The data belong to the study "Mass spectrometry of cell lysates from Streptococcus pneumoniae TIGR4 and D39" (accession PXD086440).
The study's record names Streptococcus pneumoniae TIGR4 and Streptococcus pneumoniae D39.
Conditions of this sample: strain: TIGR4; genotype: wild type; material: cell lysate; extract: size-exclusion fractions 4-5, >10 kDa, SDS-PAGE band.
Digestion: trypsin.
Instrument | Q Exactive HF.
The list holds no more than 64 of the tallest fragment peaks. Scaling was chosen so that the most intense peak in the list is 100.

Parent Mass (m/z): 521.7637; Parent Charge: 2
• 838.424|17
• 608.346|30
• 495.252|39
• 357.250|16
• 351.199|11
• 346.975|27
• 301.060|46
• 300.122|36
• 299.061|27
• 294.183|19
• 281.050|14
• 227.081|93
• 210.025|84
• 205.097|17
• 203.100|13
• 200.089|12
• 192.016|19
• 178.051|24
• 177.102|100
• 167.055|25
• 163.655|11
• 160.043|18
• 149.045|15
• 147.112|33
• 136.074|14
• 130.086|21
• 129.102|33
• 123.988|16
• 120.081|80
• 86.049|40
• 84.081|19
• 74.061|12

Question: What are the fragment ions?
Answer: 147.11 = y1 +K, 294.18 = y2 +F, 351.20 = y3 +G, 495.25 = y5 +GS, 608.35 = y6 +L, 838.42 = y8 +TE, 205.10 = b2 +GF, 129.10 = y1-18, 130.09 = y1-17, 177.10 = a2, 84.08 = imm(K-17), 120.08 = imm(F)

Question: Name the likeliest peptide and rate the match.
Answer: {"GFTELGSGFK": "confident"}

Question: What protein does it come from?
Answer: Transcription-repair-coupling factor (mfd, A0A0H2ZNN6, Streptococcus pneumoniae), residues 947 to 956.

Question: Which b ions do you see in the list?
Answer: b2.

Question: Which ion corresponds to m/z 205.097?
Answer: Ion: b2. m/z: 205.097. Corresponds to the first 2 residues (GF), charge 1+.

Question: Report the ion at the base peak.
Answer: Peak at m/z 177.102, assigned a2: the first 2 residues (GF), charge 1+, minus CO.